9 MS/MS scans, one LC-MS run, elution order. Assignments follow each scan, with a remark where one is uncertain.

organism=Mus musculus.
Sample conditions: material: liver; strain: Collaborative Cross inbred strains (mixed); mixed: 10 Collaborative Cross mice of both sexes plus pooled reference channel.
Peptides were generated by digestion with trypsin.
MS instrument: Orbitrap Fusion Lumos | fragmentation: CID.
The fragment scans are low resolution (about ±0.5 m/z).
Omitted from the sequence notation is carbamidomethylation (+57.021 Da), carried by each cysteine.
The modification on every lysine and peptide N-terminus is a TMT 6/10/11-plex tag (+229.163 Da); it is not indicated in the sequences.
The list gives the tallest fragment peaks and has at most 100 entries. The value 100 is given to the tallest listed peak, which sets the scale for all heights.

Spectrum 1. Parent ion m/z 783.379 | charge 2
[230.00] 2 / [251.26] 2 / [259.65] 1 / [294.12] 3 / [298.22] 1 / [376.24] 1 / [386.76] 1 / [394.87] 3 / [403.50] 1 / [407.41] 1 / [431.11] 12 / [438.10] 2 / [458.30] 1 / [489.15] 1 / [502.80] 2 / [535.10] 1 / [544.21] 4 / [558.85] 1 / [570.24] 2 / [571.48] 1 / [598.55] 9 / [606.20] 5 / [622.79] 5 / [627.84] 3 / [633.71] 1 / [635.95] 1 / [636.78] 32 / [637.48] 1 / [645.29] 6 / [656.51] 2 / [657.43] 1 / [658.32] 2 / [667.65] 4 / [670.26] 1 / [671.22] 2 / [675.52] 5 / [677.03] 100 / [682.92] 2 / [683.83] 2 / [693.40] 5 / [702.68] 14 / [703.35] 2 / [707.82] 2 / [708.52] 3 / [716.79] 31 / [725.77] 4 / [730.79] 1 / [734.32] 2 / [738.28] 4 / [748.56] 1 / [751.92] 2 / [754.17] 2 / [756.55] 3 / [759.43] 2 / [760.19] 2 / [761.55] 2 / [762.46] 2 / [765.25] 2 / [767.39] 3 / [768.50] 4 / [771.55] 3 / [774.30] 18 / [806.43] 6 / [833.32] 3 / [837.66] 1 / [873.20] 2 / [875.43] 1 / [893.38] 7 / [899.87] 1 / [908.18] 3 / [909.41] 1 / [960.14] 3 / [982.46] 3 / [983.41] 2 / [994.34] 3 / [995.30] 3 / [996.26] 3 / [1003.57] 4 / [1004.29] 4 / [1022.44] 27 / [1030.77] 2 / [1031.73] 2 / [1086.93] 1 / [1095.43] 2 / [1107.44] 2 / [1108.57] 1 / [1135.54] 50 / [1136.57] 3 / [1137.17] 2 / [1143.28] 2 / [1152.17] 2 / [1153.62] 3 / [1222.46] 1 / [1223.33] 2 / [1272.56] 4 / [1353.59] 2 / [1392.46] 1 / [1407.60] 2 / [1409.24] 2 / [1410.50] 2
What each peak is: 294.12 y2, 431.11 y3, 544.21 y4, 606.20 b4, 636.78 b10(2+), 693.40 b5, 716.79 b11(2+), 760.19 y6, 774.30 p-18(2+), 806.43 b6, 893.38 b7, 1022.44 b8, 1135.54 b9, 1136.57 b9 13C, 1272.56 b10
Assignment: GTFASLSELHCD (prob. 99%)

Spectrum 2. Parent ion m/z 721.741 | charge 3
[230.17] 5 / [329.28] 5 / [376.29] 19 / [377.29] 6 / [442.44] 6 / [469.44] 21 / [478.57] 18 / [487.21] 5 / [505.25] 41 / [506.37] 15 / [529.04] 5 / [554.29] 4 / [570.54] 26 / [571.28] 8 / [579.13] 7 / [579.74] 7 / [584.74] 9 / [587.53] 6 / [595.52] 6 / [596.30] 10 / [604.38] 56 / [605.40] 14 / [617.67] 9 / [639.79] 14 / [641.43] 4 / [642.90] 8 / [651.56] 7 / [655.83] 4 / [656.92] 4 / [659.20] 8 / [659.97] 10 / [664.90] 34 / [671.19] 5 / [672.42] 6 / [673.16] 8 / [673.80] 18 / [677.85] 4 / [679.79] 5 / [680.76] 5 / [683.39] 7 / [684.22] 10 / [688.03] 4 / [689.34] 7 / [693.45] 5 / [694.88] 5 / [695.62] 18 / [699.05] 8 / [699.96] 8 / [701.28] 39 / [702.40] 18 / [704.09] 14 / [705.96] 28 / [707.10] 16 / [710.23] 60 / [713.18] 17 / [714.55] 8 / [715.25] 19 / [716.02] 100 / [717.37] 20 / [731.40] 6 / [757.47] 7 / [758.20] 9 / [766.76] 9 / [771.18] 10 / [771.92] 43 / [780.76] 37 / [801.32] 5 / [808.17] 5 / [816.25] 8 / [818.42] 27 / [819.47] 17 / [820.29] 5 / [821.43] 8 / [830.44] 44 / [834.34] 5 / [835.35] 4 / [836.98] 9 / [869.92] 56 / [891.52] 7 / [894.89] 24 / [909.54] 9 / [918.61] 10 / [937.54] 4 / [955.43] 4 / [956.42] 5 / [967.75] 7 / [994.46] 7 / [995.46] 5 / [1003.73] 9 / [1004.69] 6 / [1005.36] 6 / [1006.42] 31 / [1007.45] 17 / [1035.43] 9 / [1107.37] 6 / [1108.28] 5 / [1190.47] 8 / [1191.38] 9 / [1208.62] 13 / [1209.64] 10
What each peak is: 329.28 b1, 376.29 y1, 377.29 y1 13C, 442.44 b2, 487.21 y2-18, 505.25 y2, 506.37 y2 13C, 554.29 b8(2+), 604.38 y3, 605.40 y3 13C, 673.80 b10(2+), 716.02 p-18(3+), 717.37 y4, 780.76 b12(2+), 818.42 y5, 819.47 y5 13C, 830.44 b13(2+), 834.34 b5, 891.52 b6, 894.89 b14(2+), 937.54 y6-18, 955.43 y6, 1006.42 b7, 1007.45 b7 13C, 1208.62 b9, 1209.64 b9 13C
Assignment: VLQTYGDTTHTLVEK (prob. 99%)
Protein: 4-hydroxyphenylpyruvate dioxygenase (Hpd, P49429); Organism: Mus musculus

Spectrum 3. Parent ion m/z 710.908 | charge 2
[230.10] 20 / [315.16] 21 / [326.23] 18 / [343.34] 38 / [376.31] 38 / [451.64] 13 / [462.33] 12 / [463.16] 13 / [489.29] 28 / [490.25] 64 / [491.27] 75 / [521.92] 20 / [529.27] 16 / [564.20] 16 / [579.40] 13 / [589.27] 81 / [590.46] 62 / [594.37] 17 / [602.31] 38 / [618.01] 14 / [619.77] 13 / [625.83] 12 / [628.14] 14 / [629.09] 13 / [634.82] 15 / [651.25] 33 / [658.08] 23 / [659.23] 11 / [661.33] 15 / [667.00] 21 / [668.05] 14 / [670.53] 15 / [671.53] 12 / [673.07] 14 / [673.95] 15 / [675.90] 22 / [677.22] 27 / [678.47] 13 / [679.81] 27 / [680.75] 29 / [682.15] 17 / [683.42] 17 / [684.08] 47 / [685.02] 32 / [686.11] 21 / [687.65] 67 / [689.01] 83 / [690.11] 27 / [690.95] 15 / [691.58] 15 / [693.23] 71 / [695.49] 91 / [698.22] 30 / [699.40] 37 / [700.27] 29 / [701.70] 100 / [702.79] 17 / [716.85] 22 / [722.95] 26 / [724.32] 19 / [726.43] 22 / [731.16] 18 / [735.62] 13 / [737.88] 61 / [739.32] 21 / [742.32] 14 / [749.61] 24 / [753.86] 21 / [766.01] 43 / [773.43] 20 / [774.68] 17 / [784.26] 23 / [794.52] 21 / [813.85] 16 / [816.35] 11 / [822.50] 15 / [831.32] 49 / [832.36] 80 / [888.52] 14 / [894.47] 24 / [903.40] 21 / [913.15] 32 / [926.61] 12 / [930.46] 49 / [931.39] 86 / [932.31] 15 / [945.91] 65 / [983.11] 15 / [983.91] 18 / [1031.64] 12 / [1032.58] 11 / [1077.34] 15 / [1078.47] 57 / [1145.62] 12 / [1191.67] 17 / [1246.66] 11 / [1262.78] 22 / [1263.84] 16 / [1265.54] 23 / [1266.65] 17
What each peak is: 315.16 a1, 343.34 b1, 462.33 a2, 490.25 y4 or b2, 589.27 y5, 701.70 p-18(2+), 816.35 y7-17, 831.32 b5, 930.46 y8
Assignment: LFPEDVTLTR selected as M+1 (prob. 98%)
Protein: FYN-binding protein 2 (Fyb2, A2A995); Organism: Mus musculus

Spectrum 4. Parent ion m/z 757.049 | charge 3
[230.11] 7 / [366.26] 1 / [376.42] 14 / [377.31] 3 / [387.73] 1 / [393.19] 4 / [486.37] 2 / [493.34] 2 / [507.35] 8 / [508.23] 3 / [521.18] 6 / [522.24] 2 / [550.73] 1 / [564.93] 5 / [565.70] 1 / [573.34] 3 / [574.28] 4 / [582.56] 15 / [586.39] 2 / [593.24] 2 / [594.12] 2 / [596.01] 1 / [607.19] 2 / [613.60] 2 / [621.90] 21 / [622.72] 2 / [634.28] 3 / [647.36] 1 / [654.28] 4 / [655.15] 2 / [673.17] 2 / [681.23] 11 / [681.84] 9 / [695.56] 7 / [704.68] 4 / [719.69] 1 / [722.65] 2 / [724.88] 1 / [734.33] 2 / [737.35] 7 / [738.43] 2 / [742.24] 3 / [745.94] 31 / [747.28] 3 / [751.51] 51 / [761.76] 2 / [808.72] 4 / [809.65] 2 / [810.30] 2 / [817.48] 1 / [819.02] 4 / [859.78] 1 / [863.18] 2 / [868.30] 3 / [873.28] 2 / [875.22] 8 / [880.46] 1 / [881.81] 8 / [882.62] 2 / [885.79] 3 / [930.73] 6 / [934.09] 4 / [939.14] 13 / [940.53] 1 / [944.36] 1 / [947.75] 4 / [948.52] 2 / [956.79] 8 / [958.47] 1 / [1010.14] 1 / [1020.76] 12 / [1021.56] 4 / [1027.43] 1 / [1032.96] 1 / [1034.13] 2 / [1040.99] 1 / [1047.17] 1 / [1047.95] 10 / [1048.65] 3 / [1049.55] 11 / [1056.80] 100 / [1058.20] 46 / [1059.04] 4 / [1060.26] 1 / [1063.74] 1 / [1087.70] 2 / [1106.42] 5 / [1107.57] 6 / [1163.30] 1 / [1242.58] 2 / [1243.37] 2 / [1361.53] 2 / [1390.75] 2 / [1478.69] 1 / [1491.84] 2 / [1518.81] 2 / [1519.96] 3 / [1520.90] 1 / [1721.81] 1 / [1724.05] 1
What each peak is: no ion series assigned
Assignment: no confident match

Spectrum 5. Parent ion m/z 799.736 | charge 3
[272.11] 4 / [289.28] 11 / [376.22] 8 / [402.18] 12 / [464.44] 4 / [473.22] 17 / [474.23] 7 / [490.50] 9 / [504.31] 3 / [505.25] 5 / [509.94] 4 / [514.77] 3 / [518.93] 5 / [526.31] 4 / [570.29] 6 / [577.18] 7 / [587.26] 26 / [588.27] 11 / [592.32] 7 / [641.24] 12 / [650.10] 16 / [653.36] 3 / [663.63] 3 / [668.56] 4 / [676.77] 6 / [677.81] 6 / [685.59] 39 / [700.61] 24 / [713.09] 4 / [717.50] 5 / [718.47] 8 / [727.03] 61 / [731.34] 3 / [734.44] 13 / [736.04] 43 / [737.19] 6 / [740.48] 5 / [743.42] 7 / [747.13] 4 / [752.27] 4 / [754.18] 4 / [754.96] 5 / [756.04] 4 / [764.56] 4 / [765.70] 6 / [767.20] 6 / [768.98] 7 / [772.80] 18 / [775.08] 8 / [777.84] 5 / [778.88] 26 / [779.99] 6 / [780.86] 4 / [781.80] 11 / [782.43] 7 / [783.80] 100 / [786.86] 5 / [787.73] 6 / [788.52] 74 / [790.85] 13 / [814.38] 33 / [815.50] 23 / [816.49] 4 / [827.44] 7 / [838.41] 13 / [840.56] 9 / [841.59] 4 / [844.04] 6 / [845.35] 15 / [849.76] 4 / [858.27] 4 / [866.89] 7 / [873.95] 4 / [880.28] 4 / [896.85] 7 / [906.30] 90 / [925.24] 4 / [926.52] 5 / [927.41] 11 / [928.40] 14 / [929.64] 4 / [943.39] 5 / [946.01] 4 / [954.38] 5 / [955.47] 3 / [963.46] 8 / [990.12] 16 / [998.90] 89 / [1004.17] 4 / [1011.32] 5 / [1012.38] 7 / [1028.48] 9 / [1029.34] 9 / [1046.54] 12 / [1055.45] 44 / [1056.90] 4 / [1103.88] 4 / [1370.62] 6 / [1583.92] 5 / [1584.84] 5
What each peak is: 272.11 y2-17, 289.28 b3(2+) or y2, 402.18 y3, 473.22 y4, 474.23 y4 13C, 514.77 y9(2+), 570.29 y5-17, 587.26 y5, 588.27 y5 13C, 641.24 b10-18(2+) or b10-17(2+), 650.10 b10(2+), 685.59 b11(2+), 727.03 b12-18(2+), 736.04 b12(2+), 783.80 b13-18(2+), 814.38 y7, 838.41 b6, 840.56 b14-18(2+), 845.35 y15-17(2+) or y15-18(2+), 906.30 b15(2+), 927.41 y8, 963.46 b16(2+), 998.90 b17(2+), 1028.48 y9, 1055.45 b18(2+)
Assignment: FLSGGM(+15.99)SEEDATLNLNAINR (prob. 90%)
Protein: Fructose-bisphosphate aldolase B (Aldob, Q91Y97); Organism: Mus musculus

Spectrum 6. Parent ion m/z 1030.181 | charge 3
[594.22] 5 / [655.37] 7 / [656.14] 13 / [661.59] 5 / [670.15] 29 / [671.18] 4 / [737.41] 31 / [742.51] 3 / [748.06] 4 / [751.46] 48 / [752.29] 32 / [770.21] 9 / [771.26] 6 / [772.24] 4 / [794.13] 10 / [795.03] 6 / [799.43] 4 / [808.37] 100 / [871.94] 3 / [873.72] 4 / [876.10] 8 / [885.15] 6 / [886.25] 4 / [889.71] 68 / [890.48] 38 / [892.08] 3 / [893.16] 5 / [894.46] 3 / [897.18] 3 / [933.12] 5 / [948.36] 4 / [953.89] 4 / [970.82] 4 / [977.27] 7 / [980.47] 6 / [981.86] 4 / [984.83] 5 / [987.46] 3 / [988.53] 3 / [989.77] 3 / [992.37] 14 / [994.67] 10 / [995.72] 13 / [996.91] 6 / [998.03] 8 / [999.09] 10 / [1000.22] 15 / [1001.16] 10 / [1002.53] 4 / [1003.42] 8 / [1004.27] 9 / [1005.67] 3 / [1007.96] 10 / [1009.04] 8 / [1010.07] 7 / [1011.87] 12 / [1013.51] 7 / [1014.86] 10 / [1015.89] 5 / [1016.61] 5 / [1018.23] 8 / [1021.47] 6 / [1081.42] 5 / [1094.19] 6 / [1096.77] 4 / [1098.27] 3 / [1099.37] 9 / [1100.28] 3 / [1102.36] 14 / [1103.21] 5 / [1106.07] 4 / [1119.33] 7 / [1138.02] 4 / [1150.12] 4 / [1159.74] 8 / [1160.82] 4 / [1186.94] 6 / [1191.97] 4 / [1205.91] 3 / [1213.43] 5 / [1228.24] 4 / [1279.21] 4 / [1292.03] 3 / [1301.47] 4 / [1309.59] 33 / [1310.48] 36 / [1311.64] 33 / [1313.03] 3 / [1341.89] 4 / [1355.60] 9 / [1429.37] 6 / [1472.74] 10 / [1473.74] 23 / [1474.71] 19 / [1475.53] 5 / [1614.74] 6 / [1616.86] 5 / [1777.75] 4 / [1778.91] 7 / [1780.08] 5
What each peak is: 594.22 b4, 656.14 y5-17, 670.15 b11(2+), 751.46 b12(2+), 770.21 y6, 771.26 y6 13C, 808.37 b13(2+), 885.15 y7, 889.71 b14(2+), 994.67 b16(2+), 1000.22 y8, 1001.16 y8 13C, 1003.42 b8-18, 1021.47 b8, 1081.42 y9-18, 1099.37 y9, 1100.28 y9 13C, 1309.59 y11, 1472.74 y12, 1614.74 b13, 1777.75 b14
Assignment: HGGLSLVQTTDYIYPIVDDPYM(+15.99)MGR selected as M+2 (prob. 50%) or HGGLSLVQTTDYIYPIVDDPYMM(+15.99)GR selected as M+2 (prob. 45%)
The fragments leave the site open.
Protein: Selenide, water dikinase 1 (Sephs1, Q8BH69); Organism: Mus musculus

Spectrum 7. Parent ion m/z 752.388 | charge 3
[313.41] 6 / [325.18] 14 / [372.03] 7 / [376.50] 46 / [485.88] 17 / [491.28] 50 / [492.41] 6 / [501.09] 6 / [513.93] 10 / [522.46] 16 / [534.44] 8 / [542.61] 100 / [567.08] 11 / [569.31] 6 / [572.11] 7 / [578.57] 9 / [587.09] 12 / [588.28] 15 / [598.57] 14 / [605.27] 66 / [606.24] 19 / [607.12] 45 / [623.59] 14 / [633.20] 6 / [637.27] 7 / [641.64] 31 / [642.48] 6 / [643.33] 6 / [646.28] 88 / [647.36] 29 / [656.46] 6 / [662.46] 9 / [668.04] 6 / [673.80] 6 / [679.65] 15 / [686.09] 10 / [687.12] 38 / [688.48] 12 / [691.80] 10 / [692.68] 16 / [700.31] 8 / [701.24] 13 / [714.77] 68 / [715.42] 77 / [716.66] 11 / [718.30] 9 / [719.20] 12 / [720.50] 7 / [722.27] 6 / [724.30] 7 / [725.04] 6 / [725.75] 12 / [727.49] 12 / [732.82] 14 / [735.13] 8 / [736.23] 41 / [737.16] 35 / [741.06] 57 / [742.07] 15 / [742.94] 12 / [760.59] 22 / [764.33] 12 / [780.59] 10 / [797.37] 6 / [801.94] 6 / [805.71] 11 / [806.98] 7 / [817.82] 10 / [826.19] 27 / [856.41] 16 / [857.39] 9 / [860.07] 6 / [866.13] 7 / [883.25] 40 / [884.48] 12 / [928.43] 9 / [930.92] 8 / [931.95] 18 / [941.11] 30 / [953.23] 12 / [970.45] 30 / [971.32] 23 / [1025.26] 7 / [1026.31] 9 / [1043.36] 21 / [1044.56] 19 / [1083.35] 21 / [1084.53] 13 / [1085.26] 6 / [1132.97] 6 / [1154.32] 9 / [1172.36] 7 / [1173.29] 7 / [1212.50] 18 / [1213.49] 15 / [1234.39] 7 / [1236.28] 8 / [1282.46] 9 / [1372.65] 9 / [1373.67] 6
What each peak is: 485.88 b7(2+), 491.28 y2, 492.41 y2 13C, 542.61 b8(2+), 587.09 y7(2+) or y3-18, 588.28 y3-17, 605.27 y3, 606.24 y3 13C, 607.12 b9(2+), 643.33 y8(2+), 646.28 b4, 647.36 b4 13C, 687.12 b10(2+), 700.31 y9(2+), 718.30 y4-18, 719.20 y4-17, 736.23 y4, 760.59 b11(2+), 805.71 y11(2+), 826.19 b12(2+), 856.41 b6, 857.39 b6 13C, 883.25 y5, 970.45 b7, 971.32 b7 13C, 1026.31 y6-17, 1043.36 y6, 1083.35 b8, 1084.53 b8 13C, 1172.36 y7, 1212.50 b9, 1213.49 b9 13C, 1372.65 b10, 1373.67 b10 13C
Assignment: STDLPLNIECFMNDK (prob. 99%)
Protein: Heat shock protein 105 kDa (Hsph1, Q61699); Organism: Mus musculus

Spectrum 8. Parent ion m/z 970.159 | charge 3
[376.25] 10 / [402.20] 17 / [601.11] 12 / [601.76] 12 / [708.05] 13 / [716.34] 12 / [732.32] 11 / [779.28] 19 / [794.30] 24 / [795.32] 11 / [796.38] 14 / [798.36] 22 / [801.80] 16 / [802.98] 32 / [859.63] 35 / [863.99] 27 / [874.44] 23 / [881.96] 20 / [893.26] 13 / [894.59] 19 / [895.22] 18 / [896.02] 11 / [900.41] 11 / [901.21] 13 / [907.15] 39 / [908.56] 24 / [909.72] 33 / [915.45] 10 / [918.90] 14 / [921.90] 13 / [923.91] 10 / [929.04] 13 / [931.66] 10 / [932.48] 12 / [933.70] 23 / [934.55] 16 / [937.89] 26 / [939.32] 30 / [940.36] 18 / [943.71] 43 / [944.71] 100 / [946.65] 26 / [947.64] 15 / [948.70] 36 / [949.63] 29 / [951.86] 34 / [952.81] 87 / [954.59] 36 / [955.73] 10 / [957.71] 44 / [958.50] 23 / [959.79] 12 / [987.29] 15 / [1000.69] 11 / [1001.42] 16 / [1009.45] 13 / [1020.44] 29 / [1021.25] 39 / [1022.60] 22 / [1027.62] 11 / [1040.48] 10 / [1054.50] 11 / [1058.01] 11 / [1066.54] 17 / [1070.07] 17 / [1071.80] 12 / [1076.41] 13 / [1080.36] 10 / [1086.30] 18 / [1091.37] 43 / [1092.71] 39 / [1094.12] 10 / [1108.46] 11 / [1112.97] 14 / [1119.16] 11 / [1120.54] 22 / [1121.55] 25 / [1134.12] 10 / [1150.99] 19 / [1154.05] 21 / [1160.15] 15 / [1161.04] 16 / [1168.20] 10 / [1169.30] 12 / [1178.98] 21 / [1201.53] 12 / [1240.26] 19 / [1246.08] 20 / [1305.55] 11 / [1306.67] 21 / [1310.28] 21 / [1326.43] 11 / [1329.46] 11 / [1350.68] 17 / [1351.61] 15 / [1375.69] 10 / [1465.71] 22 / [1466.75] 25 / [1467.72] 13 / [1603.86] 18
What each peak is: 601.11 b4, 732.32 b5, 779.28 b13(2+), 794.30 y6, 795.32 y6 13C, 801.80 y13(2+), 802.98 b6, 859.63 b14(2+) or y23(3+), 874.44 b7, 894.59 y15(2+), 907.15 y7, 943.71 y16(2+), 944.71 b16(2+), 1000.69 b17(2+), 1020.44 y8, 1021.25 b8, 1091.37 y9, 1120.54 b9, 1154.05 y20(2+), 1305.55 b11, 1350.68 y11, 1351.61 y11 13C
Assignment: TAAQMAAFVGQHDCVAIINNFFPR selected as M+1 (prob. 99%)
Protein: Ankyrin repeat and MYND domain-containing protein 2 (Ankmy2, Q3TPE9); Organism: Mus musculus

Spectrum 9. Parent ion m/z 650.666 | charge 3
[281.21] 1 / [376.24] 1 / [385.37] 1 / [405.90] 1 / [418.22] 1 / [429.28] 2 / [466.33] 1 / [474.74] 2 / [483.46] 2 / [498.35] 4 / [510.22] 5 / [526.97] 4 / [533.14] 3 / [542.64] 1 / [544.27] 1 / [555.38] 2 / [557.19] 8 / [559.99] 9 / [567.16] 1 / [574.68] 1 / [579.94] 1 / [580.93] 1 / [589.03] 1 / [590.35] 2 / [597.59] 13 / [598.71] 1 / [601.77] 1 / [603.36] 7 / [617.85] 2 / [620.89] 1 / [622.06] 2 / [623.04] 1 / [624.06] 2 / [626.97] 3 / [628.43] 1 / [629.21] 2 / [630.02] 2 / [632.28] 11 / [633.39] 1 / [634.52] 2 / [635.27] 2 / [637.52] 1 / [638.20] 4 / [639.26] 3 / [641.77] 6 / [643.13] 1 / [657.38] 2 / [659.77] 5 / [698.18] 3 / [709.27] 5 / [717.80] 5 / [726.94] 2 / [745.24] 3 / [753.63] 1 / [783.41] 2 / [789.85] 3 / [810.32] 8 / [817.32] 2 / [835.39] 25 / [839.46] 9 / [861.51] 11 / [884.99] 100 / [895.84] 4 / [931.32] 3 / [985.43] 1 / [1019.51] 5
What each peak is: 510.22 b7(2+), 533.14 y4, 603.36 b8(2+), 632.28 y5, 633.39 y5 13C, 659.77 b9(2+), 709.27 b10(2+), 745.24 y6, 835.39 b12(2+), 884.99 b13(2+), 1019.51 b7
Assignment: LNSLCMAWLVDHVY (prob. 99%)